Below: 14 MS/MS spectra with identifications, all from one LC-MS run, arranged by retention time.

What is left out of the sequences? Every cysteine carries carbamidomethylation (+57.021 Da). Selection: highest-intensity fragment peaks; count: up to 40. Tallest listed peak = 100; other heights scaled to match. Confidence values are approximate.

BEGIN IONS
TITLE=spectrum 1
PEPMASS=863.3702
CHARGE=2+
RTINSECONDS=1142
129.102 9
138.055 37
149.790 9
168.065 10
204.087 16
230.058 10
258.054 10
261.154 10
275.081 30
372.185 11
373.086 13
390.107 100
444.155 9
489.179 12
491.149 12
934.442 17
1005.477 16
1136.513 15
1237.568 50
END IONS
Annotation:
- y1-H2O, 129.102
- b2-NH3, 258.054
- y2, 261.154
- b2, 275.081
- y3-NH3, 372.185
- b3-NH3, 373.086
- b3, 390.107
- b4, 489.179
- y7, 934.442
- y8, 1005.477
- y9, 1136.513
- y10, 1237.568
Top candidate: CNDVTMACKQEQNK (confident, 99%)

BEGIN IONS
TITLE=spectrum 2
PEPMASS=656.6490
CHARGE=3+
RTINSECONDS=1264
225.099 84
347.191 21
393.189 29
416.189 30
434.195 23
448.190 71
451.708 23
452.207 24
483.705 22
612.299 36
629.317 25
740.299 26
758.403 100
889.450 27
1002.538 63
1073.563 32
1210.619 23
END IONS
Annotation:
- b2, 225.099
- y3, 347.191
- b4-H2O, 393.189
- b8^2+, 448.190
- b9^2+, 483.705
- int(PAKDAE), 612.299
- b7-H2O, 740.299
- y7, 758.403
- y8, 889.450
- y9, 1002.538
- y10, 1073.563
- y11, 1210.619
Top candidate: HSSVEAM[+15.9949]HAIMPAKDAEK (fairly confident, 90%)

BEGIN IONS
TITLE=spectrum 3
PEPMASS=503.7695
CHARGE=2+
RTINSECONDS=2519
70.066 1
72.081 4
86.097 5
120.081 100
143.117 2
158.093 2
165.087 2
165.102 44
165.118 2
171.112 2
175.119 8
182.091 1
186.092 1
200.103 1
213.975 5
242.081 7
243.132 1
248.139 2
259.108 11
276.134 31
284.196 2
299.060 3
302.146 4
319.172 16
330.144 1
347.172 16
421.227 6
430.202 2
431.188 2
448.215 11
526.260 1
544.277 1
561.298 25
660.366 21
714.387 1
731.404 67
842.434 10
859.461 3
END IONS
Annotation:
- imm V, 72.081
- imm L/I, 86.097
- imm F, 120.081
- int(AV-CO), 143.117
- y1-NH3, 158.093
- int(AV), 171.112
- y1, 175.119
- int(QA), 200.103
- int(LE), 243.132
- a2, 248.139
- b2-NH3, 259.108
- b2, 276.134
- int(AVL), 284.196
- y3-NH3, 302.146
- y3, 319.172
- b3-NH3, 330.144
- b3, 347.172
- y8-H2O^2+, 421.227
- y4-H2O, 430.202
- y4-NH3, 431.188
- y4, 448.215
- y5-NH3, 544.277
- y5, 561.298
- y6, 660.366
- y7, 731.404
- y8-NH3, 842.434
- y8, 859.461
Top candidate: FQAVLEGSR (confident, 99%)

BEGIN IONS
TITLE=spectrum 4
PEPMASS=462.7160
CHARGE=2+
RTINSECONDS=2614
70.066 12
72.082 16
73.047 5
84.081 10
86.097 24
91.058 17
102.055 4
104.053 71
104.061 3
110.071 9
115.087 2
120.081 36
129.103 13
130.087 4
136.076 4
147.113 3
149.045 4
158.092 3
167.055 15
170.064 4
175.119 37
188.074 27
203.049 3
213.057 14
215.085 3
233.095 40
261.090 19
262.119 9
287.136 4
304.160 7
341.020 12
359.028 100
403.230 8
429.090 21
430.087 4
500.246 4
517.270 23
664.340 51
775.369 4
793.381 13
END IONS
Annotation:
- imm V, 72.082
- imm E, 102.055
- imm M, 104.053
- imm F, 120.081
- y1-NH3, 158.092
- y1, 175.119
- a2, 233.095
- b2, 261.090
- int(FN), 262.119
- y2-NH3, 287.136
- y2, 304.160
- y3, 403.230
- y4-NH3, 500.246
- y4, 517.270
- y5, 664.340
- y6-H2O, 775.369
- y6, 793.381
Top candidate: MEFNVER (confident, 99%)

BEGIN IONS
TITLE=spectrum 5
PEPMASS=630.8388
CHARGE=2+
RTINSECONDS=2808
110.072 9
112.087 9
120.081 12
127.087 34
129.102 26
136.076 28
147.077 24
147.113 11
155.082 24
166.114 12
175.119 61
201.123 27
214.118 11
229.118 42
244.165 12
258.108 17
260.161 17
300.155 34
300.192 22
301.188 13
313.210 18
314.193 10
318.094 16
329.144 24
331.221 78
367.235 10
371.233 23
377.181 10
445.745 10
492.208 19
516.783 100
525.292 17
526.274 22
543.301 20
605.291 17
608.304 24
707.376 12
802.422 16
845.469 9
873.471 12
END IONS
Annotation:
- imm R-NH3, 112.087
- imm Y, 136.076
- y1, 175.119
- a2, 201.123
- int(AAA), 214.118
- b2, 229.118
- int(DAA), 258.108
- b3, 300.155
- y2-H2O, 313.210
- y2-NH3, 314.193
- int(DAAA), 329.144
- y2, 331.221
- int(AAAY), 377.181
- y7^2+, 445.745
- y9^2+, 516.783
- y4-H2O, 525.292
- y4-NH3, 526.274
- y4, 543.301
- b6, 605.291
- y6-NH3, 802.422
Top candidate: IDAAAYIPDRR (confident, 99%)

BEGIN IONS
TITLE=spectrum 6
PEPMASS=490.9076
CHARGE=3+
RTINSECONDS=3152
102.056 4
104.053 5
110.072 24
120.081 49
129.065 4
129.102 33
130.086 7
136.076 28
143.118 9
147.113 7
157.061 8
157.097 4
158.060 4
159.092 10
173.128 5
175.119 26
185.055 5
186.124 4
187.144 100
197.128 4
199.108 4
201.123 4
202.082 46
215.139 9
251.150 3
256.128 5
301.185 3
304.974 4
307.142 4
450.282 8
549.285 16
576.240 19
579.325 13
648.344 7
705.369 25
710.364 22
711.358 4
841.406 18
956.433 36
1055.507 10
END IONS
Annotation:
- imm E, 102.056
- imm M, 104.053
- imm F, 120.081
- int(LS-CO), 173.128
- y1, 175.119
- a2, 187.144
- b2-H2O, 197.128
- int(LS), 201.123
- int(SN), 202.082
- b2, 215.139
- y3, 450.282
- y4, 579.325
- y5, 710.364
- y6, 841.406
- y7, 956.433
- y8, 1055.507
Top candidate: TLSNVDMMEFKR (confident, 99%)

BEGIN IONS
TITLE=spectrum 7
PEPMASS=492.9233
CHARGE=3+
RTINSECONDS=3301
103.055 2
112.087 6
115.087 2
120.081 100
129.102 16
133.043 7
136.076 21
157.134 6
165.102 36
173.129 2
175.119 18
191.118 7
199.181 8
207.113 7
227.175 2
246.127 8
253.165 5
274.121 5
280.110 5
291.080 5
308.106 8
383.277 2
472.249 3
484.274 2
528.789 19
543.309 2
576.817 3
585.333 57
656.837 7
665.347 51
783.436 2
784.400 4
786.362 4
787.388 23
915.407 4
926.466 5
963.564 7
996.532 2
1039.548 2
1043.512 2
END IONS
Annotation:
- imm R-NH3, 112.087
- imm F, 120.081
- imm C(cam), 133.043
- y1, 175.119
- int(LI-CO), 199.181
- int(LI), 227.175
- int(CL-CO), 246.127
- int(CL), 274.121
- a2, 280.110
- b2, 308.106
- int(LIR), 383.277
- y7^2+, 472.249
- y8^2+, 528.789
- int(CLIR), 543.309
- y9-NH3^2+, 576.817
- y9^2+, 585.333
- y10-NH3^2+, 656.837
- y10^2+, 665.347
- y6, 787.388
- y7-NH3, 926.466
- y8-NH3, 1039.548
- b8-NH3, 1043.512
Top candidate: FCLIRPLCQNR (confident, 99%)

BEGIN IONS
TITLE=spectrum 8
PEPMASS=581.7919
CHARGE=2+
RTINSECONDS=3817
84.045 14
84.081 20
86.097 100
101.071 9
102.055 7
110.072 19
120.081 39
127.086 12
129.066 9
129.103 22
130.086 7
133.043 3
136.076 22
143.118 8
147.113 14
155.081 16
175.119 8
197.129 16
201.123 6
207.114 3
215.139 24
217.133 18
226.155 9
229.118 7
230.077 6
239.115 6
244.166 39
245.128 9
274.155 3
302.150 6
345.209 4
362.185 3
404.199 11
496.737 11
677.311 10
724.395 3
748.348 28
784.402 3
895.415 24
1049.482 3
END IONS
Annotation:
- imm K-NH3, 84.081
- imm L/I, 86.097
- imm F, 120.081
- int(GP-CO), 127.086
- y1-H2O, 129.103
- y1-NH3, 130.086
- imm C(cam), 133.043
- a2, 143.118
- y1, 147.113
- int(GP), 155.081
- int(PF-CO), 217.133
- y2-H2O, 226.155
- y2, 244.166
- int(PF), 245.128
- int(GPF), 302.150
- y3, 404.199
- y8^2+, 496.737
- y5, 677.311
- y6, 748.348
- y7, 895.415
- y9, 1049.482
Top candidate: IGPFACLCPK (confident, 99%)

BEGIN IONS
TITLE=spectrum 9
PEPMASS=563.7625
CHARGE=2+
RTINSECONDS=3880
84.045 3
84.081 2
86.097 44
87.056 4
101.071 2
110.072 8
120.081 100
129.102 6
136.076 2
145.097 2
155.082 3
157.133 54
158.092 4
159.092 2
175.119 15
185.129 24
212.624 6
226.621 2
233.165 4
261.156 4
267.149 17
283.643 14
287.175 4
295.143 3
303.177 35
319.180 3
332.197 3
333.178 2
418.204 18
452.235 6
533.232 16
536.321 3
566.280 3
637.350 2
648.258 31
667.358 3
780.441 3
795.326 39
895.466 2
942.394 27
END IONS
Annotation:
- imm L/I, 86.097
- imm F, 120.081
- a2, 157.133
- y1-NH3, 158.092
- y1, 175.119
- b2, 185.129
- int(FF-CO), 267.149
- int(FF), 295.143
- y3, 303.177
- b3, 332.197
- y4, 418.204
- y5, 533.232
- y6, 648.258
- y7, 795.326
- y8, 942.394
Top candidate: ALFFDDDGAR (confident, 99%)

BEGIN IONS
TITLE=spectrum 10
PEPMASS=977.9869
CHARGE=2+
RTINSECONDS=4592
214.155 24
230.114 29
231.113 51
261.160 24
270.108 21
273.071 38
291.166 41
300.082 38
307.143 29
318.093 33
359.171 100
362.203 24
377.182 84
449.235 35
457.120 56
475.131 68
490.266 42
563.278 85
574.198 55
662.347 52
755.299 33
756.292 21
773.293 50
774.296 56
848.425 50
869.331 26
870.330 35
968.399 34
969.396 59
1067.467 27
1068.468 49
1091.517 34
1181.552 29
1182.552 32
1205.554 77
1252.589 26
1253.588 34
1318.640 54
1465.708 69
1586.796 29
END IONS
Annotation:
- int(TQ), 230.114
- b2-H2O, 231.113
- int(IF), 261.160
- y3, 291.166
- b3-H2O, 359.171
- y4, 362.203
- b3, 377.182
- y5, 449.235
- b4, 490.266
- y6, 563.278
- y7, 662.347
- y8, 848.425
- y10, 1091.517
- y11, 1205.554
- y12, 1318.640
- y13, 1465.708
Top candidate: FTQIFINNEWVNSASGK (confident, 99%)

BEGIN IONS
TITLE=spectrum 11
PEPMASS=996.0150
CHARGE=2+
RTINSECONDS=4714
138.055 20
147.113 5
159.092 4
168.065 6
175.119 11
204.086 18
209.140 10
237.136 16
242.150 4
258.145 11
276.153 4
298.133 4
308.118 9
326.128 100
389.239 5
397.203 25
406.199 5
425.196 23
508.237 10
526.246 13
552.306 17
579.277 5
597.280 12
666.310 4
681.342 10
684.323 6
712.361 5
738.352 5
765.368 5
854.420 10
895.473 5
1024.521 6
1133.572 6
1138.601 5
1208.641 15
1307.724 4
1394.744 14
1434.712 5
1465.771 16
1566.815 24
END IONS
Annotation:
- y1, 147.113
- int(HV-CO), 209.140
- int(HV), 237.136
- y2-H2O, 258.145
- y2, 276.153
- a3, 298.133
- b3-H2O, 308.118
- b3, 326.128
- y3, 389.239
- a4, 397.203
- int(LEY), 406.199
- b4, 425.196
- b5-H2O, 508.237
- b5, 526.246
- y4, 552.306
- b6-H2O, 579.277
- b6, 597.280
- b7-H2O, 666.310
- y5, 681.342
- b7, 684.323
- b8-H2O, 765.368
- b9, 854.420
- y7, 895.473
- y8, 1024.521
- y10, 1208.641
- y11, 1307.724
- y12, 1394.744
- y13, 1465.771
- y14, 1566.815
Top candidate: MGHVTASVALETLEYLEK (confident, 99%)

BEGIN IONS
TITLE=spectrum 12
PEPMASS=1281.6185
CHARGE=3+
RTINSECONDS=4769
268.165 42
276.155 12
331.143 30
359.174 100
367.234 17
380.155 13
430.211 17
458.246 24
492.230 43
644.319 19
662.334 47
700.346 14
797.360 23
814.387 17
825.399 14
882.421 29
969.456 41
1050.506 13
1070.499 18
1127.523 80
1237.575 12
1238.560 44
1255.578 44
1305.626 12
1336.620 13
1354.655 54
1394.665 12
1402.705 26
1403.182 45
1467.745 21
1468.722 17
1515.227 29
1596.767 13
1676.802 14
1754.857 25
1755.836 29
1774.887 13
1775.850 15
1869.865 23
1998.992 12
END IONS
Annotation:
- y2, 276.155
- int(CVA), 331.143
- b3, 359.174
- int(VCVA), 430.211
- b4, 458.246
- y4, 492.230
- y6-H2O, 644.319
- y6, 662.334
- b7, 700.346
- b8-NH3, 797.360
- b8, 814.387
- y7, 825.399
- y8, 882.421
- y9, 969.456
- y10, 1070.499
- y11, 1127.523
- y12-H2O, 1237.575
- y12-NH3, 1238.560
- y12, 1255.578
- y13-H2O, 1336.620
- y13, 1354.655
- y14, 1467.745
- y27^2+, 1515.227
- y15, 1596.767
- y17, 1754.857
- b33-NH3^2+, 1775.850
- y18, 1869.865
Top candidate: VVCVANGNPQPVFNWYKDGTEIVQGTSGYGLSEEK (confident, 99%)

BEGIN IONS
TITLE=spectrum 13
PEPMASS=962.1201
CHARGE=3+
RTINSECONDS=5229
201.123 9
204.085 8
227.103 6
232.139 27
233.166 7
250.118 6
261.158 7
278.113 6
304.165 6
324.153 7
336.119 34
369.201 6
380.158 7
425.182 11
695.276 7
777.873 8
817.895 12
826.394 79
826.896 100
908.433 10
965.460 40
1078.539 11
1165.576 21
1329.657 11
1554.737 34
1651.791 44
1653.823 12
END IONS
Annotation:
- int(SI), 201.123
- int(PE), 227.103
- y2, 232.139
- int(FL-CO), 233.166
- int(NY-CO), 250.118
- int(FL), 261.158
- int(NY), 278.113
- int(PPE), 324.153
- b3, 336.119
- y3, 369.201
- int(NYF), 425.182
- b6-NH3, 695.276
- y14^2+, 777.873
- y15^2+, 826.394
- y15^2+ isotope, 826.896
- y8, 908.433
- y9, 965.460
- y10, 1078.539
- y11, 1165.576
- y14, 1554.737
- y15, 1651.791
Top candidate: DGYVNYFLFNPPEYSIGSTFGFHGR (fairly confident, 90%)

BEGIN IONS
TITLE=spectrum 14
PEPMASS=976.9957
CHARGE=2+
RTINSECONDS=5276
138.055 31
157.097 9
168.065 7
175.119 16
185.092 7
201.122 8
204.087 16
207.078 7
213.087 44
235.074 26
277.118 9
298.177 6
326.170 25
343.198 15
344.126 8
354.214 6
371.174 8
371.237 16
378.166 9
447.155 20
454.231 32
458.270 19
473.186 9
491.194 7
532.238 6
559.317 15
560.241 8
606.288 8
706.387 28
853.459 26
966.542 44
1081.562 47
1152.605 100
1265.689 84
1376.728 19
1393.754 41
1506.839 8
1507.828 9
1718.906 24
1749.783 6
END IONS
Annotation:
- int(SP-CO), 157.097
- y1, 175.119
- int(SP), 185.092
- a2, 207.078
- int(PD), 213.087
- b2, 235.074
- int(PDL), 326.170
- y3-NH3, 354.214
- y3, 371.237
- b4, 447.155
- int(PDLQ), 454.231
- y4, 458.270
- y5, 559.317
- b5, 560.241
- y6, 706.387
- y7, 853.459
- y8, 966.542
- y9, 1081.562
- y10, 1152.605
- y11, 1265.689
- y12-NH3, 1376.728
- y12, 1393.754
- y13, 1506.839
- y15, 1718.906
Top candidate: M[+15.9949]SPDLQIADLFFTSPVR (confident, 99%)

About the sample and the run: The sample material stems from Dreissena polymorpha. Enzyme: trypsin. Acquisition instrument: Q Exactive HF.